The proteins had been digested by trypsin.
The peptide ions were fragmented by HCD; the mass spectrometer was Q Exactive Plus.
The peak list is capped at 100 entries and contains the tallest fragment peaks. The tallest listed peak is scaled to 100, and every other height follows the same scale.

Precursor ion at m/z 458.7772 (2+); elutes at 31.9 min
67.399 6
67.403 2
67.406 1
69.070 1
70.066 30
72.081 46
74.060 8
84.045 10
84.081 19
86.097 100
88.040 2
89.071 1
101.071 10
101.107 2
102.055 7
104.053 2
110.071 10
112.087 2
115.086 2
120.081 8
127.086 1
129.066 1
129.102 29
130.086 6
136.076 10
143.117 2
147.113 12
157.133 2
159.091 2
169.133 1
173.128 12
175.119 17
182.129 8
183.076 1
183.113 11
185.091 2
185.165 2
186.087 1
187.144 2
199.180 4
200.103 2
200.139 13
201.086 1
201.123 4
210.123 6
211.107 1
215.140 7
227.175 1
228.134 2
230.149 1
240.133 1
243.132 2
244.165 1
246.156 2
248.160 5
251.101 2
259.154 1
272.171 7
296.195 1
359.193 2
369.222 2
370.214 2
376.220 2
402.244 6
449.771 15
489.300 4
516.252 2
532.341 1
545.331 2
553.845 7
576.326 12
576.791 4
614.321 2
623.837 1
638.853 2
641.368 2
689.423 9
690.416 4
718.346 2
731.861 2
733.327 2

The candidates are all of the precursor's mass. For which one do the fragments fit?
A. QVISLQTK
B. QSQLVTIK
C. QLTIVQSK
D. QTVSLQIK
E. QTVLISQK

Option A. b and y ion matches: 7 for A, 1 for B, 1 for C, 1 for D and 1 for E.

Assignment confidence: 0.99
Annotated peaks: imm V = 72.081; imm T = 74.060; imm Q-NH3 = 84.045; imm K-NH3 = 84.081; imm L/I = 86.097; a1 = 101.071; imm K = 101.107; y1-H2O = 129.102; y1-NH3 = 130.086; y1 = 147.113; int(IS-CO) = 173.128; int(IS-H2O) = 183.113; a2 = 200.139; int(IS) = 201.123; b2-H2O = 210.123; b2-NH3 = 211.107; b2 = 228.134; y2-H2O = 230.149; y2 = 248.160; y3-NH3 = 359.193; y3 = 376.220; parent-H2O++ = 449.771; y4 = 489.300; y5 = 576.326; y6 = 689.423